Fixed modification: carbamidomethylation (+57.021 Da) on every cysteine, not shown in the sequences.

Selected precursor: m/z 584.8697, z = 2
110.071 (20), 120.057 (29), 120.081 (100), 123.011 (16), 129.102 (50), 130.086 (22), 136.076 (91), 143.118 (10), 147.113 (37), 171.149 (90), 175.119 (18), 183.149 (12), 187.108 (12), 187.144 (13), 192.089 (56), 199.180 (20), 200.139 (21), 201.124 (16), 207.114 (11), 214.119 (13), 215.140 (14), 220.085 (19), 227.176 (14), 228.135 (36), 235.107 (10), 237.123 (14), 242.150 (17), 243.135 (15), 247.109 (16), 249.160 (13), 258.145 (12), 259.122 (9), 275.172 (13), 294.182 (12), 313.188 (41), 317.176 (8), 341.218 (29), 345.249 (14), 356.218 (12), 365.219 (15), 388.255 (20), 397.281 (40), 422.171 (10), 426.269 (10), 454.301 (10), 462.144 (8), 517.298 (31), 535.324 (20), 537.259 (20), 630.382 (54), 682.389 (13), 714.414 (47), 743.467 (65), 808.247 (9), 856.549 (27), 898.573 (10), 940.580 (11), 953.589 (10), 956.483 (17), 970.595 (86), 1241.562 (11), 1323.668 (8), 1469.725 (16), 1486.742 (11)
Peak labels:
y1 147.113
y2 275.172
y3 388.255
y4 517.298
y5 630.382
y6 743.467
y7 856.549
y8 970.595
b3 313.188
b4 426.269
y1-H2O 129.102
y1-NH3 130.086
y2-NH3 258.145
a2 171.149
int. NLL 341.218
int. LIE 356.218
int. NLLI 454.301
Best hit: VVNLLIELQK (prob. 99%)
Calculated monoisotopic mass: 1167.7227 Da
Precursor mass error: +1.8 ppm
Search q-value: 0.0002
Specificity: one end was not made by the enzyme
Order taken from the database: none

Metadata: The protease used was trypsin. Instrument used: Orbitrap Exploris 480.